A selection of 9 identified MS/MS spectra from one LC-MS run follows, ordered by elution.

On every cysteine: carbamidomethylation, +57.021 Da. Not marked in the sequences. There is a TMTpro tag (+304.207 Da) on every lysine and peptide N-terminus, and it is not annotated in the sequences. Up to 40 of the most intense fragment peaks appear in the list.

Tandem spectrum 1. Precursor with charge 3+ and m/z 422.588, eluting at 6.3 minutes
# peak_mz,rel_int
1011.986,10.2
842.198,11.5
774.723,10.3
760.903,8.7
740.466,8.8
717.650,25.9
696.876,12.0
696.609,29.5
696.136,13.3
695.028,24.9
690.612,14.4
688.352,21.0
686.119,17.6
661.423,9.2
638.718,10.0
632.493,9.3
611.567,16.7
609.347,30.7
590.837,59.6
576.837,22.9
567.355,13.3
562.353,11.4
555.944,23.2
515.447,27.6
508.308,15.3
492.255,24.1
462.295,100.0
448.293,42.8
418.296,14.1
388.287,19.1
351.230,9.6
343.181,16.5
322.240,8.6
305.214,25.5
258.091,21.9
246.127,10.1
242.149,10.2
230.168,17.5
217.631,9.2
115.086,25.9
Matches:
#1 ISGVIGPYR (good, 90%)
Explained intensity: 10%
Peak identities:
m/z 305.214: tag ion
m/z 418.296: b1
m/z 492.255: y4
m/z 562.353: b3
m/z 661.423: b4

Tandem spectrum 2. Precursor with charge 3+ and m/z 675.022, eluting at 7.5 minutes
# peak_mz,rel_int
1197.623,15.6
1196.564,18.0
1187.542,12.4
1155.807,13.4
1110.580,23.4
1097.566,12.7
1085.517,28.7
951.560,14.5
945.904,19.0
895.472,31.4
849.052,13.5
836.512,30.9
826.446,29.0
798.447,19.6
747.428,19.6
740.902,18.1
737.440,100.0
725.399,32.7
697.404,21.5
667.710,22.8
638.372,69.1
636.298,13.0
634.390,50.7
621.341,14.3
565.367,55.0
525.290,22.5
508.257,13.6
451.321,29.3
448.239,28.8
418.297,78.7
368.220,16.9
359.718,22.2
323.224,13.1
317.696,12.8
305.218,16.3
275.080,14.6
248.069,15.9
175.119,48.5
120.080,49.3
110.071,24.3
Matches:
#1 LFCTSCNVVLNHVR (firm, 99%)
Explained intensity: 65%
Peak identities:
m/z 110.071: H immonium
m/z 120.080: F immonium
m/z 175.119: y1
m/z 248.069: internal SC
m/z 275.080: internal CN
m/z 418.297: b1
m/z 508.257: y4-NH3
m/z 525.290: y4
m/z 565.367: b2
m/z 621.341: y5-NH3
m/z 638.372: y5
m/z 697.404: a3
m/z 725.399: b3
m/z 737.440: y6
m/z 798.447: a4
m/z 826.446: b4
m/z 836.512: y7
m/z 895.472: b5-H2O
m/z 1110.580: y9
m/z 1187.542: b7
m/z 1197.623: y10

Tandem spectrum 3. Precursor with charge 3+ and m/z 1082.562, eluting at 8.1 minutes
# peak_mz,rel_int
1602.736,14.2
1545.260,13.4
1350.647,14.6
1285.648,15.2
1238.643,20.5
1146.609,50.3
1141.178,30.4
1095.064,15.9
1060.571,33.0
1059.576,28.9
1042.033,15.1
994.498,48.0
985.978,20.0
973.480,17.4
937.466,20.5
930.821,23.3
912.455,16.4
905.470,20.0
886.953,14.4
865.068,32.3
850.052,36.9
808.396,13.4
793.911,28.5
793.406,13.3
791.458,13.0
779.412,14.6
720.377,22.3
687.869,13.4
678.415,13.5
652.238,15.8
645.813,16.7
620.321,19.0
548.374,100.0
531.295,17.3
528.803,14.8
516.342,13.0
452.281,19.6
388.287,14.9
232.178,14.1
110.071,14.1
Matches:
#1 FNGGGHINHSIFWTNLSPNGGGEPK (good, 90%)
Explained intensity: 34%
Peak identities:
m/z 110.071: H immonium
m/z 452.281: b1
m/z 548.374: y2
m/z 791.458: y5
m/z 793.406: b12^2
m/z 1042.033: b16-NH3^2
m/z 1059.576: y8
m/z 1060.571: y8 iso1
m/z 1146.609: y9
m/z 1238.643: b9

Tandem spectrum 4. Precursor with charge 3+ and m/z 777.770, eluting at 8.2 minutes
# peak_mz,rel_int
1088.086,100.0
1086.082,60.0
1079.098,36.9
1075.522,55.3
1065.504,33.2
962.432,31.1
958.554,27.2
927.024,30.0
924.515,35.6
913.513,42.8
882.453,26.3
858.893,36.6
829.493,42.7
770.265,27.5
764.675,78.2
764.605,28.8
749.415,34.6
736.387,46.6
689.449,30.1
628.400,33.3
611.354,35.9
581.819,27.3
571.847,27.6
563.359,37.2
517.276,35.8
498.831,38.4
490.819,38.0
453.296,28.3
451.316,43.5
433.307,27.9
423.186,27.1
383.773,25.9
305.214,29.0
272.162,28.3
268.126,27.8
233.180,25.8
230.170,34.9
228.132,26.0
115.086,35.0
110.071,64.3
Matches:
#1 KGVSYLLMGQVEENR (good, 90%)
Explained intensity: 15%
Peak identities:
m/z 305.214: tag ion
m/z 490.819: b4^2
m/z 563.359: b5-H2O^2
m/z 962.432: y8
m/z 1075.522: y9
m/z 1079.098: b14^2

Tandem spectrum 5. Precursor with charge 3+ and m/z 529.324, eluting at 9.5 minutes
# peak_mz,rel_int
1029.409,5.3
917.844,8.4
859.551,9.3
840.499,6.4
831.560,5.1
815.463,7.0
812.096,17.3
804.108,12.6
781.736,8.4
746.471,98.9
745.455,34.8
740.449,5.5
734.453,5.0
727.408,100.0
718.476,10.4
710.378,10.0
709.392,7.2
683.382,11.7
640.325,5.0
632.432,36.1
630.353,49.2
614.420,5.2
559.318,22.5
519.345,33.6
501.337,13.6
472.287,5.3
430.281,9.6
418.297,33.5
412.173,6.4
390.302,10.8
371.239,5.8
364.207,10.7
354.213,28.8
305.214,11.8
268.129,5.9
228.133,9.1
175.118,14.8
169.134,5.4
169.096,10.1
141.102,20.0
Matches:
#1 ITLNLPASTPVR (firm, 99%)
Explained intensity: 79%
Peak identities:
m/z 141.102: internal PA-CO
m/z 169.096: internal PA
m/z 175.118: y1
m/z 228.133: y4-NH3^2
m/z 305.214: tag ion
m/z 354.213: y3-NH3
m/z 364.207: y7^2
m/z 371.239: y3
m/z 390.302: a1
m/z 418.297: b1
m/z 472.287: y4
m/z 501.337: b2-H2O
m/z 519.345: b2
m/z 559.318: y5
m/z 614.420: b3-H2O
m/z 630.353: y6
m/z 632.432: b3
m/z 709.392: y7-H2O
m/z 710.378: y7-NH3
m/z 718.476: a4
m/z 727.408: y7
m/z 746.471: b4
m/z 831.560: a5
m/z 840.499: y8
m/z 859.551: b5

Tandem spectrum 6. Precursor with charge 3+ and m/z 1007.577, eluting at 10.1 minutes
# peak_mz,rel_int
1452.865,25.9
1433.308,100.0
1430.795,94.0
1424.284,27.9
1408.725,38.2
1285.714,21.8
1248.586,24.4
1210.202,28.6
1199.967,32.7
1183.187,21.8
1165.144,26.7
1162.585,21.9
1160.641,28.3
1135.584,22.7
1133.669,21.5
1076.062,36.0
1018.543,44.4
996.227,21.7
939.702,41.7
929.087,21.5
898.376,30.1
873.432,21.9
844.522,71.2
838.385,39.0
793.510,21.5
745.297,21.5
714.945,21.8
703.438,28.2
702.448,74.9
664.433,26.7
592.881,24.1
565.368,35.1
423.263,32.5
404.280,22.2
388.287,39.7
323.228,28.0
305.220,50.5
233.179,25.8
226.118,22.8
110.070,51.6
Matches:
#1 QGIVHLDLKPENIMCVNK (good, 90%)
Explained intensity: 18%
Peak identities:
m/z 110.070: H immonium
m/z 565.368: y2
m/z 664.433: y3
m/z 702.448: b4
m/z 1285.714: b17^2
m/z 1408.725: y9

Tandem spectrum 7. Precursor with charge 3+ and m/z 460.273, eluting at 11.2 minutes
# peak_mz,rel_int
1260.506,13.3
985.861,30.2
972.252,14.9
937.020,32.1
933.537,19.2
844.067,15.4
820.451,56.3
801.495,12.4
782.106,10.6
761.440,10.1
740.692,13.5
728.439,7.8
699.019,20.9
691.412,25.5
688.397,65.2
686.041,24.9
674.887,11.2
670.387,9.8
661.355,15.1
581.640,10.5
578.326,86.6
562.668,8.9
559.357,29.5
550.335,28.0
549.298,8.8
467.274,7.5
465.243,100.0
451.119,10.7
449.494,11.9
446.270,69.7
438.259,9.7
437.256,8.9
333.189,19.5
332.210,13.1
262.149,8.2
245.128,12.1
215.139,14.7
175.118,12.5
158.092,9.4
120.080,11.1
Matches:
#1 CLIEILASR (firm, 99%)
Explained intensity: 62%
Peak identities:
m/z 158.092: y1-NH3
m/z 175.118: y1
m/z 245.128: y2-NH3
m/z 262.149: y2
m/z 333.189: y3
m/z 437.256: a1
m/z 446.270: y4
m/z 465.243: b1
m/z 550.335: a2
m/z 559.357: y5
m/z 578.326: b2
m/z 670.387: y6-H2O
m/z 688.397: y6
m/z 691.412: b3
m/z 820.451: b4
m/z 933.537: b5

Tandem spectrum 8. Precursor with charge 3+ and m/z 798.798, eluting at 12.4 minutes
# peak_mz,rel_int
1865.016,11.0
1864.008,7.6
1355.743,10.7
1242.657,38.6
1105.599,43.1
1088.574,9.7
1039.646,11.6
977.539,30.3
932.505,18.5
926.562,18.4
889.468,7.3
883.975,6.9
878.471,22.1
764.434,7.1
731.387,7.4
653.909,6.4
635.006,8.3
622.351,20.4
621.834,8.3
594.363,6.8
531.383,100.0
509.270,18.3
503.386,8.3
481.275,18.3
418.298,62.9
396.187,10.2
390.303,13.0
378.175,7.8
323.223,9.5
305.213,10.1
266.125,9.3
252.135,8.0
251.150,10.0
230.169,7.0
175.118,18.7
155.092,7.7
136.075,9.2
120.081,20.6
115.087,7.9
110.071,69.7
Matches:
#1 IIPPGSGIIHQVNLEYLAR (firm, 99%)
Explained intensity: 81%
Peak identities:
m/z 110.071: H immonium
m/z 136.075: Y immonium
m/z 175.118: y1
m/z 251.150: internal IH
m/z 252.135: internal PPG
m/z 266.125: internal HQ
m/z 305.213: tag ion
m/z 390.303: a1
m/z 396.187: internal PPGSG
m/z 418.298: b1
m/z 503.386: a2
m/z 509.270: internal PPGSGI
m/z 531.383: b2
m/z 621.834: y10^2
m/z 764.434: y6
m/z 878.471: y7
m/z 883.975: y16^2
m/z 926.562: b7
m/z 932.505: y17^2
m/z 977.539: y8
m/z 1039.646: b8
m/z 1088.574: y9-NH3
m/z 1105.599: y9
m/z 1242.657: y10
m/z 1355.743: y11
m/z 1864.008: y17
m/z 1865.016: y17 iso1

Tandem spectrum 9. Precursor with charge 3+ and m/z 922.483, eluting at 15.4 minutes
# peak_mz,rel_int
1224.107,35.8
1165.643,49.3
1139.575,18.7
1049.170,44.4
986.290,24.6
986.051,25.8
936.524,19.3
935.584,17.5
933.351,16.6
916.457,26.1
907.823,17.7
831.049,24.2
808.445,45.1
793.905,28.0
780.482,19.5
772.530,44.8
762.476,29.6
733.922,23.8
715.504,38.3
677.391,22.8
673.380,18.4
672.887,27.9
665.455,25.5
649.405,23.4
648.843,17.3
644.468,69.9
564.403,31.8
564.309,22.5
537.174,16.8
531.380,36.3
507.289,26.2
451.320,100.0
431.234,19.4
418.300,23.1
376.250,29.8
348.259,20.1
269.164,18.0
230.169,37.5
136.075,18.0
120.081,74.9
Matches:
#1 LLLAGYDDFNCNVWDTLK (firm, 99%)
Explained intensity: 48%
Peak identities:
m/z 120.081: F immonium
m/z 136.075: Y immonium
m/z 418.300: b1
m/z 451.320: y1
m/z 531.380: b2
m/z 537.174: internal DFNC
m/z 564.403: y2
m/z 644.468: b3
m/z 665.455: y3
m/z 715.504: b4
m/z 762.476: y4-H2O
m/z 772.530: b5
m/z 780.482: y4
m/z 935.584: b6
m/z 1165.643: b8

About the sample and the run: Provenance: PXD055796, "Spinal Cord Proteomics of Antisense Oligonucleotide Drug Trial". organism=Homo sapiens. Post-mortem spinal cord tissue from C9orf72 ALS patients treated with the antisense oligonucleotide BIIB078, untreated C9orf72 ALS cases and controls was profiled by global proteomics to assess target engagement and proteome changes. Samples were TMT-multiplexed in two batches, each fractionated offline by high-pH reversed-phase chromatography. The enzyme used for digestion was trypsin. Fragmentation: HCD; instrument: Orbitrap Astral.